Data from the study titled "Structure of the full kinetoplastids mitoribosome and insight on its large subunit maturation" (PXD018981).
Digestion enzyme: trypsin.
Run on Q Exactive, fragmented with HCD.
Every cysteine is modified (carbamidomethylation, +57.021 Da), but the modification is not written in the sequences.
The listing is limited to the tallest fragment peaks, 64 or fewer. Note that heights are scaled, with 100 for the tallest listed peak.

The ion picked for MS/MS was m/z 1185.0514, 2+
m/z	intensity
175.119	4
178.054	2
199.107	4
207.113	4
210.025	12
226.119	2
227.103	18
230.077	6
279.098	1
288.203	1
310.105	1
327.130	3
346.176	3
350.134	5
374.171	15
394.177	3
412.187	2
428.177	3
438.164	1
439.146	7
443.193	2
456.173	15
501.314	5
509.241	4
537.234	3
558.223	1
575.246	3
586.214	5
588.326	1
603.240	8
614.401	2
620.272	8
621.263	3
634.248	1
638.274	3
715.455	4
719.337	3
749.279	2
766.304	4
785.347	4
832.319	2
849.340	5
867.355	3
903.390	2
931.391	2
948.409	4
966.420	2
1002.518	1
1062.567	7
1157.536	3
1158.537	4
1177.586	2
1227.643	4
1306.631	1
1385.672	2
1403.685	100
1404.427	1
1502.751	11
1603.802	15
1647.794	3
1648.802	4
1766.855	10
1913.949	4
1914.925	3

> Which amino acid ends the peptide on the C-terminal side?
Arginine [R].

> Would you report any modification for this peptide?
None.

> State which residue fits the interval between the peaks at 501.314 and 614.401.
The interval measures 113.087 and matches leucine or isoleucine (L/I), residue mass 113.084.

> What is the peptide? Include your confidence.
DNPEFYTVPEDSMETIGGVLR [secure]

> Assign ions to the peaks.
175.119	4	y1
178.054	2	unknown
199.107	4	internal PE-CO
207.113	4	unknown
210.025	12	unknown
226.119	2	unknown
227.103	18	internal PE
230.077	6	b2
279.098	1	unknown
288.203	1	y2
310.105	1	b3-NH3
327.130	3	b3
346.176	3	unknown
350.134	5	unknown
374.171	15	internal PEF
394.177	3	internal FYT-H2O
412.187	2	internal FYT
428.177	3	a4
438.164	1	b4-H2O
439.146	7	b4-NH3
443.193	2	unknown
456.173	15	b4
501.314	5	y5
509.241	4	unknown
537.234	3	internal PEFY
558.223	1	unknown
575.246	3	a5
586.214	5	b5-NH3
588.326	1	unknown
603.240	8	b5
614.401	2	y6
620.272	8	unknown
621.263	3	unknown
634.248	1	unknown
638.274	3	unknown
715.455	4	unknown
719.337	3	unknown
749.279	2	b6-NH3
766.304	4	b6
785.347	4	unknown
832.319	2	unknown
849.340	5	b7-H2O
867.355	3	b7
903.390	2	unknown
931.391	2	unknown
948.409	4	b8-H2O
966.420	2	b8
1002.518	1	unknown
1062.567	7	y10
1157.536	3	unknown
1158.537	4	unknown
1177.586	2	y11
1227.643	4	unknown
1306.631	1	y12
1385.672	2	y13-H2O
1403.685	100	y13
1404.427	1	unknown
1502.751	11	y14
1603.802	15	y15
1647.794	3	unknown
1648.802	4	unknown
1766.855	10	y16
1913.949	4	unknown
1914.925	3	unknown

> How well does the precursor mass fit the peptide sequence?
That is an error of -0.4 ppm, since the calculated m/z is 1185.0519.

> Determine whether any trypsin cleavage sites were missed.
No.